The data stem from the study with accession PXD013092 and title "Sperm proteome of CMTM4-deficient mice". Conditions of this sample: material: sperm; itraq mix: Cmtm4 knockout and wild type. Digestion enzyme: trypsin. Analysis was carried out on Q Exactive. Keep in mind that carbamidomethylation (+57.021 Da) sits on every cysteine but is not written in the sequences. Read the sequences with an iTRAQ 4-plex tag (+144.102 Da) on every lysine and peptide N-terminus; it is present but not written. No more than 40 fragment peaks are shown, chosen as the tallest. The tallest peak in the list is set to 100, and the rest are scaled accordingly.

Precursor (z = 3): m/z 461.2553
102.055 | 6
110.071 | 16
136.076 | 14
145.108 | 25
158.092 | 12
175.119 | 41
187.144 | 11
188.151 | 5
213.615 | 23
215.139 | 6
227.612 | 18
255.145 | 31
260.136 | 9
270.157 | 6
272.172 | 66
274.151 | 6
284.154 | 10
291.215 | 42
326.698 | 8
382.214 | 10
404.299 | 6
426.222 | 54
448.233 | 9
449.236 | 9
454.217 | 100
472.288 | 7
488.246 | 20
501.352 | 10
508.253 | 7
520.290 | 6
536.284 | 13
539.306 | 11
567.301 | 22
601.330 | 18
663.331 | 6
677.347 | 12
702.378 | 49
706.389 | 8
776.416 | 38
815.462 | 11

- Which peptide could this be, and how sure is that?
  DGHLITLSEPR
Confidence in the match: 0.99

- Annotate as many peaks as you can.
  454.217 [b3] | 272.172 [y2] | 426.222 [a3] | 702.378 [y6] | 175.119 [y1] | 255.145 [y2-NH3] | 145.108 [tag ion] | 567.301 [b4] | 488.246 [y4] | 227.612 [b3++] | 601.330 [y5] | 110.071 [H immonium] | 158.092 [y1-NH3] | 815.462 [y7] | 539.306 [a4] | 187.144 [int IT-CO] | 284.154 [b4++] | 382.214 [b6-H2O++] | 260.136 [b1] | 102.055 [E immonium] | 215.139 [int IT]

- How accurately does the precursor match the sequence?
  Calculated m/z: 461.2567; error: -3.1 ppm.

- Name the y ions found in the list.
  y1, y2, y4, y5, y6 and y7.

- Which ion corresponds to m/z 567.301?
  You are looking at b4 at m/z 567.301, which corresponds to the first 4 residues (DGHL), charge 1+.

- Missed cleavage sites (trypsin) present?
  None.